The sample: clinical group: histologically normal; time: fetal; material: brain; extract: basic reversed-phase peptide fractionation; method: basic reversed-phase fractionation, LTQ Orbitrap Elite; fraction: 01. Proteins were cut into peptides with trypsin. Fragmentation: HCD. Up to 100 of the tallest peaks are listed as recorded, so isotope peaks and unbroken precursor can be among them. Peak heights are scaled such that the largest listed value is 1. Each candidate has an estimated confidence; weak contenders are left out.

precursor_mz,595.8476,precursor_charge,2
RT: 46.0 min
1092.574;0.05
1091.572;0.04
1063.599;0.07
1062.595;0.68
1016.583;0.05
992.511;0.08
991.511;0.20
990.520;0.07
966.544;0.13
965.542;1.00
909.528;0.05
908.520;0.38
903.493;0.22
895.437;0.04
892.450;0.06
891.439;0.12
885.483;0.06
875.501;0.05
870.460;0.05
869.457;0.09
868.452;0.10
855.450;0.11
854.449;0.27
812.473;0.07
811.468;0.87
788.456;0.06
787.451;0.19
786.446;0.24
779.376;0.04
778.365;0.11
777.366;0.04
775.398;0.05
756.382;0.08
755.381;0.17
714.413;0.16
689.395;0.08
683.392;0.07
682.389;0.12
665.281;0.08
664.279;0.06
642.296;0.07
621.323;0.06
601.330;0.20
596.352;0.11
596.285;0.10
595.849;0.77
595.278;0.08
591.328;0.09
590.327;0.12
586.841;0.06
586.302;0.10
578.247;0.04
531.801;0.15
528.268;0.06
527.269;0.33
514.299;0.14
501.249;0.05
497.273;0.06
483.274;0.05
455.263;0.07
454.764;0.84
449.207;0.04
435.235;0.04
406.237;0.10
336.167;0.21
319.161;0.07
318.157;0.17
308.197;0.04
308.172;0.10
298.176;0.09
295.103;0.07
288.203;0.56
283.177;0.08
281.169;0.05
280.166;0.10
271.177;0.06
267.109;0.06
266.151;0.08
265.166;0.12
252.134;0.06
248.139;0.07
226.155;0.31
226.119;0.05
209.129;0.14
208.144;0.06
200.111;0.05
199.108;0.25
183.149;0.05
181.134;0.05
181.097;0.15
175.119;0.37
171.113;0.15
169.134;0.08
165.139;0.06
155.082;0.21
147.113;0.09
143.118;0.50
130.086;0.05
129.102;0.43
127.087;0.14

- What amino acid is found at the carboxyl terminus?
  R = arginine.

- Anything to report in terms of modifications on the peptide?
  Modifications to report: none.

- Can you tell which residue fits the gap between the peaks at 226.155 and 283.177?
  Here the gap is 57.022, a match for glycine (G) with its residue mass of 57.021.

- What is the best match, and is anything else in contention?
  KPGPPLSPEIR (confidence 99%)

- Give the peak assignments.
  127.087 is internal PG-CO, 155.082 is internal PG, 175.119 is y1, 208.144 is b2-H2O, 209.129 is b2-NH3, 226.155 is b2, 252.134 is internal PGP, 265.166 is b3-H2O, 266.151 is b3-NH3, 271.177 is y2-NH3, 280.166 is internal PLS-H2O, 283.177 is b3, 288.203 is y2, 298.176 is internal PLS, 308.197 is internal PPL, 406.237 is y7²⁺, 454.764 is y8²⁺, 455.263 is y8²⁺ isotope, 483.274 is y9²⁺, 497.273 is y4-NH3, 514.299 is y4, 531.801 is y10²⁺, 586.841 is prec-H2O²⁺, 595.849 is prec²⁺, 596.352 is prec²⁺ isotope, 601.330 is y5, 621.323 is internal PPLSPE, 714.413 is y6, 811.468 is y7, 812.473 is y7 isotope, 875.501 is a9, 885.483 is b9-H2O, 903.493 is b9, 908.520 is y8, 909.528 is y8 isotope, 965.542 is y9, 966.544 is y9 isotope, 1016.583 is b10, 1062.595 is y10, 1063.599 is y10 isotope

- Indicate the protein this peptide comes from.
  Chromosome alignment-maintaining phosphoprotein 1 (CHAMP1, Q96JM3), residues 421 to 431.

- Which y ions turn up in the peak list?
  y1, y2, y4, y5, y6, y7, y8, y9 and y10.

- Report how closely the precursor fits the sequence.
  -1.1 ppm, based on a calculated m/z of 595.8482.

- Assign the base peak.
  m/z 965.542 is y9: the last 9 residues (GPPLSPEIR), charge 1+.